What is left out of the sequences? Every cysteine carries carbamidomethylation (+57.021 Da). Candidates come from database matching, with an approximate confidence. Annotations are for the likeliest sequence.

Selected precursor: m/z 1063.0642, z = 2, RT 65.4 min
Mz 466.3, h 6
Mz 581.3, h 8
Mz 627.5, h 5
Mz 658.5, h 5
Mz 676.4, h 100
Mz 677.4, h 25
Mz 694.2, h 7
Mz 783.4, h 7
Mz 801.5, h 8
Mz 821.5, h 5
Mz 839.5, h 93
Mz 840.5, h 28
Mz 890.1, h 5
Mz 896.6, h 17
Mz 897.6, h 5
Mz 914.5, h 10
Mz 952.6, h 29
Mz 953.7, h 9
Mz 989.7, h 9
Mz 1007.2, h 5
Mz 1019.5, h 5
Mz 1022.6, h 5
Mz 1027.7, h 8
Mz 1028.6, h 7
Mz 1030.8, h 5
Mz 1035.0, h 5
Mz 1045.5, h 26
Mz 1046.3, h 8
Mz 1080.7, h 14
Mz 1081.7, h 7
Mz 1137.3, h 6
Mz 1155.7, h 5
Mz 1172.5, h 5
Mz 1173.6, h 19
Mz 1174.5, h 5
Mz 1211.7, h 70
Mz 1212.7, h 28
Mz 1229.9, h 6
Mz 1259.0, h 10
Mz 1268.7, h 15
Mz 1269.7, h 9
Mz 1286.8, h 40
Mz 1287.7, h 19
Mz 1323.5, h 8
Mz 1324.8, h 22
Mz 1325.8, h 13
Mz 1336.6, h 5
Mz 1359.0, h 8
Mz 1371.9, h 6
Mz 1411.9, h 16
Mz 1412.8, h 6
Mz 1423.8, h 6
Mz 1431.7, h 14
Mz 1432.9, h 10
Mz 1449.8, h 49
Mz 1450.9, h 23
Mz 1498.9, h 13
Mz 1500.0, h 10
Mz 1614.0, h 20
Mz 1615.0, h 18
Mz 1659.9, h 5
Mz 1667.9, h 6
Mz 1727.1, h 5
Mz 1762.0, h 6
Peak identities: 466.3 = y(4) | 676.4 = y(6) +PL | 839.5 = y(7) +Y | 952.6 = y(8) +L | 1080.7 = y(9) +Q | 1211.7 = y(10) +M | 1324.8 = y(11) +I | 1411.9 = y(12) +S | 1498.9 = y(13) +S | 1614.0 = y(14) +D | 1727.1 = y(15) +I | 627.5 = b(6) | 801.5 = b(8) +SS | 914.5 = b(9) +I | 1045.5 = b(10) +M | 1173.6 = b(11) +Q | 1286.8 = b(12) +L | 1449.8 = b(13) +Y | 1659.9 = b(15) +PL | 658.5 = y(6)-H2O | 821.5 = y(7)-H2O | 783.4 = b(8)-H2O | 896.6 = b(9)-H2O | 1027.7 = b(10)-H2O | 1155.7 = b(11)-H2O | 1268.7 = b(12)-H2O | 677.4 = y(6) iso1 | 840.5 = y(7) iso1 | 897.6 = b(9)-H2O iso1 | 953.7 = y(8) iso1 | 1046.3 = b(10) iso1 | 1081.7 = y(9) iso1 | 1174.5 = b(11) iso1 | 1212.7 = y(10) iso1 | 1287.7 = b(12) iso1 | 1325.8 = y(11) iso1 | 1412.8 = y(12) iso1 | 1450.9 = b(13) iso1 | 1500.0 = y(13) iso1 | 1615.0 = y(14) iso1
Proposed peptide: VGELIDSSIMQLYPLTFAK
Estimated confidence: 0.99
Alternative assignments: none in contention
Mods: none
Elemental formula: C98H157N21O29S
Theoretical neutral mass: 2124.1177 Da
Explained intensity: 83%
Bond coverage: 11 of 18
Protein: Flagellar motor switch phosphatase FliY (fliY, P24073)
Location: 197-215
Observed mass: 2124.114 Da
Order not fixed by the main ion series: V1-L4, P14-L15, T16-K19

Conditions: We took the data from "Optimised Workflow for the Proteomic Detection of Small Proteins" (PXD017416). This sample is of Bacillus subtilis subsp. subtilis str. 168 origin. Proteins were subjected to digestion with trypsin. Fragmentation was done with CID. Fragment m/z values are accurate only to about 0.5.